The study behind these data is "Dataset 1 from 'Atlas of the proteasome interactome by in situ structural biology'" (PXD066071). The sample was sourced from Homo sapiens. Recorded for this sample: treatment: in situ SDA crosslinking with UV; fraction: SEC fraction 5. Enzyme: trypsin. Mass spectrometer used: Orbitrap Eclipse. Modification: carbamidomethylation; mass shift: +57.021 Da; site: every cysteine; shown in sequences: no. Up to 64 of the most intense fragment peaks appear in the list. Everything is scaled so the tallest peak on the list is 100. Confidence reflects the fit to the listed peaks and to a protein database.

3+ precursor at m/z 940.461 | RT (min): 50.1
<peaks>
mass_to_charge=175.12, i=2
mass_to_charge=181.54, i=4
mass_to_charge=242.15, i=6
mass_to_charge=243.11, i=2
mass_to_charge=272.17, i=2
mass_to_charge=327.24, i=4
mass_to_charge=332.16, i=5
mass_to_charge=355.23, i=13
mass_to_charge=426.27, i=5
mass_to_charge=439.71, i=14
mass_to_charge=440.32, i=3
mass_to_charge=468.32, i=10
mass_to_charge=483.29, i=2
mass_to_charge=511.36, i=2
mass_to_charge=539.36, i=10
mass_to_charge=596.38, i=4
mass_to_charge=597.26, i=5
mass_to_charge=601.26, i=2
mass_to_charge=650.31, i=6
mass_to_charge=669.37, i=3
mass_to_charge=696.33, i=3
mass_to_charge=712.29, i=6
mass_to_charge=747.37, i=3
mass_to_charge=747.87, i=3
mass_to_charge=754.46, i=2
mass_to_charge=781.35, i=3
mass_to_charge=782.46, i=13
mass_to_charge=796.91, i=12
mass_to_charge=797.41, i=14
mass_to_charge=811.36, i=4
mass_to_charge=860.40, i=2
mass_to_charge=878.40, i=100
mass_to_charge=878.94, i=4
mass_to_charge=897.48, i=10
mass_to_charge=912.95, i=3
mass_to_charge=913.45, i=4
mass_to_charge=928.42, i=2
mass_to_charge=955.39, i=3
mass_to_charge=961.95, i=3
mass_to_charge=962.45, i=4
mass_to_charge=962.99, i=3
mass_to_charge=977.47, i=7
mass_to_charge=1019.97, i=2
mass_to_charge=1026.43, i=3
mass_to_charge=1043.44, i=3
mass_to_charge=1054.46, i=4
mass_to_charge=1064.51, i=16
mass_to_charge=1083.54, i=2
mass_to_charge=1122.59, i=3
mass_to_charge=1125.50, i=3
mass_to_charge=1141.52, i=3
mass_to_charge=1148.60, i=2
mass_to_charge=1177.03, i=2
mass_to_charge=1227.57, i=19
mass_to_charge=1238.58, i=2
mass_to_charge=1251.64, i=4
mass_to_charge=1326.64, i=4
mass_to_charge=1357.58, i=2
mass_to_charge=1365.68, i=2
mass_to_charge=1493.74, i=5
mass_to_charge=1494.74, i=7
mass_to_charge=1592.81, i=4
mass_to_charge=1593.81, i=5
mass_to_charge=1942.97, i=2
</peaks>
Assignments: 878.40 = y8 | 1227.57 = y11 | 1064.51 = y10 | 439.71 = y8(2+) | 782.46 = b8 | 355.23 = b4 | 539.36 = b6 | 468.32 = b5 | 897.48 = b9 | 977.47 = y9 | 1494.74 = b15+i | 242.15 = b3 | 650.31 = y6 | 1493.74 = b15 | 1593.81 = b16+i | 597.26 = PQEGGQ internal | 1326.64 = y12 | 1592.81 = b16 | 962.45 = y18(2+)+i | 327.24 = a4 | 1251.64 = b12 | 596.38 = b7 | 440.32 = a5 | 781.35 = y7 | 1122.59 = b11 | 961.95 = y18(2+) | 175.12 = y1 | 754.46 = a8 | 1365.68 = b14 | 511.36 = a6 | 243.11 = GGQ internal
Putative IDs:
1. AGIIIAGWDPQEGGQVYSVPMGGMMVR - 99%
Modifications: none
Elemental formula: C124H195N33O36S3
Share of listed intensity explained: 72%
Protein match: Proteasome subunit beta type-6 (PSMB6, P28072)
Location: 130-156
Stretches of unproven order: A1-I3, P10-Q11, G22-V26